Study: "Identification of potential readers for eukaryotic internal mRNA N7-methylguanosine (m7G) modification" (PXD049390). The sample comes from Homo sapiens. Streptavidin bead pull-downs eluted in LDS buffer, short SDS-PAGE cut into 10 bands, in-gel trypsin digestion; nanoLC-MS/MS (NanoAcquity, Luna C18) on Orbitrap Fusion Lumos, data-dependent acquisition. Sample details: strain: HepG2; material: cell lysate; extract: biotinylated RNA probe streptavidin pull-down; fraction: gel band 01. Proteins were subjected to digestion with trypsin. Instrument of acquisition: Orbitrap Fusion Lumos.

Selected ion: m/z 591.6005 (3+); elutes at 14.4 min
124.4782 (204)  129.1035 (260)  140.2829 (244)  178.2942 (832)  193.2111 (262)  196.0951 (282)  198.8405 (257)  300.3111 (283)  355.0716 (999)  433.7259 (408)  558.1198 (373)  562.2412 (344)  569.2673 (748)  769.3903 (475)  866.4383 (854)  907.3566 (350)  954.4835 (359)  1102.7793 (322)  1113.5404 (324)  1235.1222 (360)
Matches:
#1 GRM(ox)DSEQSPSIGYSSR | toss-up
Precursor neutral mass: 1771.780 Da
Annotation: y8 2+ = 433.73 | y5 = 569.27 | y7 = 769.39 | y8 = 866.44 | b8 = 907.36